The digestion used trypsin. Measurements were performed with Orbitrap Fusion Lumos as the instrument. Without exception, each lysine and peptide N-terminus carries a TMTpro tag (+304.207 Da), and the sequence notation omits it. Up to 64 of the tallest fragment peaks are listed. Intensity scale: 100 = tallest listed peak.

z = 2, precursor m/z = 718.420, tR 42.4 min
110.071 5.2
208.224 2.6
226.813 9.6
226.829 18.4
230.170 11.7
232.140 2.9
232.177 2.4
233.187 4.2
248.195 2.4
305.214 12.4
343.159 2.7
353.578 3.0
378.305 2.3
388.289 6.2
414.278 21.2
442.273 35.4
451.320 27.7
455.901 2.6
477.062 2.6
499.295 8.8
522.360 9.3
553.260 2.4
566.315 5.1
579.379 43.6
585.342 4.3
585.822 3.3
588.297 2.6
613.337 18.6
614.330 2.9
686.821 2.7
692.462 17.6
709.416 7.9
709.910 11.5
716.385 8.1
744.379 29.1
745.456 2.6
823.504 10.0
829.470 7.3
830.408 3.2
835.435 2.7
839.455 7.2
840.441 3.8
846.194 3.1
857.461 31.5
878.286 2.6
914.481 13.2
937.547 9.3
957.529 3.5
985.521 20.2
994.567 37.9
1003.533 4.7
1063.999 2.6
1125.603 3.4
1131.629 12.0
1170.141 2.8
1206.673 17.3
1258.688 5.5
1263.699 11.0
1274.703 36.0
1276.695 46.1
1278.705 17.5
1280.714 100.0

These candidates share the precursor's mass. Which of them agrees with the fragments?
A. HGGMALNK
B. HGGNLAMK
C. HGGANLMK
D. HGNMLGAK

D = HGNMLGAK. Per candidate, the matched b and y ions number 6 for A, 6 for B, 6 for C and 14 for D.

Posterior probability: 99%
Explained peaks: 110.071 Imm-H | 305.214 cleaved tag | 414.278 a_1 | 442.273 b_1 | 451.320 y_1 | 499.295 b_2 | 522.360 y_2 | 579.379 y_3 | 585.342 a_3 | 613.337 b_3 | 692.462 y_4 | 709.416 p-H2O^2+ | 709.910 p-NH3^2+ | 716.385 a_4 | 744.379 b_4 | 823.504 y_5 | 829.470 a_5 | 839.455 b_5-H2O | 840.441 b_5-NH3 | 857.461 b_5 | 914.481 b_6 | 937.547 y_6 | 957.529 a_7 | 985.521 b_7 | 994.567 y_7